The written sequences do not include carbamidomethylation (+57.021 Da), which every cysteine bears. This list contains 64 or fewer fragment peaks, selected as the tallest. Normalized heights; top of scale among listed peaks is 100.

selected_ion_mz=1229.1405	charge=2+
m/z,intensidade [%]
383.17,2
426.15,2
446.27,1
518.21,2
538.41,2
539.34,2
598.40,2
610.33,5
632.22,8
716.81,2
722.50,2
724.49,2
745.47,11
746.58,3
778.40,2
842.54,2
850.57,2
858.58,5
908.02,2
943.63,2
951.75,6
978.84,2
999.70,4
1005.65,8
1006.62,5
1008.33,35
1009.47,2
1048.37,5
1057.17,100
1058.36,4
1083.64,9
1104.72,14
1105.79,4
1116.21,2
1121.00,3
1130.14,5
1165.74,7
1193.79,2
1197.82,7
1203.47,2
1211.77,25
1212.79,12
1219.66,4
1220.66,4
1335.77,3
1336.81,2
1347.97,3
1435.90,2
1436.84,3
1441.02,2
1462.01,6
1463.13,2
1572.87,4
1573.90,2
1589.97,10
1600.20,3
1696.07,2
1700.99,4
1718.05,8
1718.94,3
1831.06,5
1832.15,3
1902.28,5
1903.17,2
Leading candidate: QAQDLALQQNKDVFILGEDVGR (0.99)
Mods: none; Mass error: +0.2 ppm; Bond coverage: 14 of 21; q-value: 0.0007; Protein's organism: Staphylococcus aureus; Measured neutral mass: 2456.266 Da; Residues whose order the peaks leave open: Q1-D4, G17-E18, D19-R22
Interpreted peaks:
446.27 y4
632.22 y6 +GE
745.47 y7 +L
858.58 y8 +I
1005.65 y9 +F
1104.72 y10 +V
1219.66 y11 +D
1347.97 y12 +K
1462.01 y13 +N
1589.97 y14 +Q
1718.05 y15 +Q
1831.06 y16 +L
951.75 y17^2 +A
1008.33 y18^2 +L
1572.87 y14-NH3
1700.99 y15-NH3
426.15 b4-NH3
538.41 b5-H2O
539.34 b5-NH3
722.50 b7-H2O
850.57 b8-H2O
1335.77 b12-H2O
1435.90 b13-NH3
1696.07 b15-NH3
746.58 y7+i
1006.62 y9+i
1105.79 y10+i
1463.13 y13+i
1573.90 y14-NH3+i
1718.94 y15+i
1832.15 y16+i

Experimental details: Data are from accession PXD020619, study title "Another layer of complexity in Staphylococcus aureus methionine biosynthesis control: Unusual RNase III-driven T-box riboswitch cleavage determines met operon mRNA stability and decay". Species: Staphylococcus aureus subsp. aureus str. Newman. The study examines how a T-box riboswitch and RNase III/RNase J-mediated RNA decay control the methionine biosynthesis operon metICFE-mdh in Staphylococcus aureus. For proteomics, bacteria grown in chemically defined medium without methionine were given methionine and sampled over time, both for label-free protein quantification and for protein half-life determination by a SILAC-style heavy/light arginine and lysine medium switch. Experimental condition: strain: Newman; material: cells; medium: chemically defined medium without methionine; treatment: methionine addition after methionine deprivation; dose: 10 mM methionine. Proteolytic enzyme: trypsin. The fragment scans are low resolution (about ±0.5 m/z).